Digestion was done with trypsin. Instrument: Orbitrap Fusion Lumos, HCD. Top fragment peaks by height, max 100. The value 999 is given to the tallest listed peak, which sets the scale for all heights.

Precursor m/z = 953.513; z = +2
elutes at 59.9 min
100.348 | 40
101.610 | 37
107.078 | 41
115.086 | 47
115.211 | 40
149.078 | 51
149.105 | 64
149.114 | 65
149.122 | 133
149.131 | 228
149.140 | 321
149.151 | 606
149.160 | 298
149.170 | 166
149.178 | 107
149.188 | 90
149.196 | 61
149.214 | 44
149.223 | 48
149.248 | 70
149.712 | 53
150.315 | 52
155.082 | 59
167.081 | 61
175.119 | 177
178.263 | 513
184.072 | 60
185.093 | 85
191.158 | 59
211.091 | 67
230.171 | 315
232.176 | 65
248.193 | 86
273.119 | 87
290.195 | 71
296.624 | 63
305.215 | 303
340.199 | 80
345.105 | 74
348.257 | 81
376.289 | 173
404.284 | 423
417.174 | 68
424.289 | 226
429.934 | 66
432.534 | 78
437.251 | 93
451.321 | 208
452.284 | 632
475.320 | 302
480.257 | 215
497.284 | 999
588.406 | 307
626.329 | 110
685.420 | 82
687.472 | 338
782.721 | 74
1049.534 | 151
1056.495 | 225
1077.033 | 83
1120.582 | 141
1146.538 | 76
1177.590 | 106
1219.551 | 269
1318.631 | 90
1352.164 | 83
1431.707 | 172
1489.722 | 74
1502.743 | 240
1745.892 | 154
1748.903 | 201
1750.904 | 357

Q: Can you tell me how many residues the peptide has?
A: The peptide has 15 residues.

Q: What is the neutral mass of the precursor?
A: (m/z − 1.00728) × 2 = 1905.011 Da.

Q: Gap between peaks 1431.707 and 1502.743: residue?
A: The distance between the peaks is 71.036, which fits the residue mass of alanine (A), 71.037.

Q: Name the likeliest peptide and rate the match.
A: [TMTpro]-VALVYGQMNEPPGAR
How sure: confident, 99%

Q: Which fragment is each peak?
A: 175.12 = y1; 305.22 = whole tag; 376.29 = a1; 404.28 = b1; 475.32 = b2; 480.26 = y5-17; 497.28 = y5; 588.41 = b3; 626.33 = y6; 687.47 = b4; 1056.50 = y10; 1219.55 = y11; 1318.63 = y12; 1431.71 = y13; 1502.74 = y14

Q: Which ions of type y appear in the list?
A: y1, y5, y6, y10, y11, y12, y13 and y14.

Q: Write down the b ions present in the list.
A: b1, b2, b3 and b4.

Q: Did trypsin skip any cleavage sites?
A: Zero.